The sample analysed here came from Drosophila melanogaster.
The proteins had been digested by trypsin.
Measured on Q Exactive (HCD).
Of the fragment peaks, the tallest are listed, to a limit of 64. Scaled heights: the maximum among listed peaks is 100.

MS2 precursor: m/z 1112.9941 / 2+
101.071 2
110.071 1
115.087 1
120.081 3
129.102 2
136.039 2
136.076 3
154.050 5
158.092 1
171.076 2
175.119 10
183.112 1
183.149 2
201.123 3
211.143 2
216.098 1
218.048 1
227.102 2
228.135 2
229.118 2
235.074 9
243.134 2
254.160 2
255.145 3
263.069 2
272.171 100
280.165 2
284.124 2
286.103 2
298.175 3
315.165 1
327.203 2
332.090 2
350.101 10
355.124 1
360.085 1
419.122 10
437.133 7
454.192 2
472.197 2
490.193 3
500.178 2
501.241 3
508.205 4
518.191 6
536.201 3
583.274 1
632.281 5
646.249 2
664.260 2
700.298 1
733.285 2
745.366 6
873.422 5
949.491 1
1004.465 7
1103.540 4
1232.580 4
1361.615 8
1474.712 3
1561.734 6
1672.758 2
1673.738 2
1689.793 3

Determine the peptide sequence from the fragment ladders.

With a charge of 2+, the precursor at m/z 1112.9941 amounts to 2223.974 Da as a neutral molecule.

y series from the C-terminal end, starting value H2O + H+ (19.018):
y1 175.119: +156.101 = R
y2 272.171: +97.052 = P
y4 501.241: +229.070 = a mass that would fit D + N
y5 632.281: +131.040 = M
y6 745.366: +113.085 = L/I
y7 873.422: +128.056 = Q
y8 1004.465: +131.043 = M
y9 1103.540: +99.075 = V
y10 1232.580: +129.040 = E
y11 1361.615: +129.035 = E
y12 1474.712: +113.097 = L/I
y13 1561.734: +87.022 = S
y14 1689.793: +128.059 = Q
End of the y ladder to MH+: 535.19 = a gap (residues unknown)

Starting from a proton (1.007), the b series reads from the N-terminus:
b2 235.074: +234.067 = a mass that would fit C + M, or M(+15.99) + S
b3 350.101: +115.027 = D
b4 437.133: +87.032 = S
b5 536.201: +99.068 = V
b6 664.260: +128.059 = Q

What the steps support is [gap 234.067]DSVQSLEEVMQLM[gap 229.070]PR; they leave the rest open. L is written for L/I.

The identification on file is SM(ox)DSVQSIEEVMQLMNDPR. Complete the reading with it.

234.067 Da is SM(ox), whose residues add up to 234.067.
229.070 Da is ND, whose residues add up to 229.070.
Total: 2223.981 Da calculated, 2223.974 Da from the precursor.

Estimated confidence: high
Interpreted peaks: immonium Q 101.07, y1-NH3 158.09, b2-CH4SO 171.08, y1 175.12, int(SI-H2O) 183.11, int(SI) 201.12, int(QS) 216.10, int(VQ) 228.14, int(EV) 229.12, b2 235.07, int(IE) 243.13, y2-H2O 254.16, y2-NH3 255.15, int(M(ox)D) 263.07, y2 272.17, b3-CH4SO 286.10, int(SVQ) 315.17, b3-H2O 332.09, b3 350.10, b4-H2O 419.12, b4 437.13, y4 501.24, a5 508.21, b5-H2O 518.19, b5 536.20, y5 632.28, b6-H2O 646.25, b6 664.26, b7-H2O 733.29, y6 745.37, y7 873.42, y8 1004.47, y9 1103.54, y10 1232.58, y11 1361.62, y12 1474.71, y13 1561.73, y14-NH3 1672.76, y14 1689.79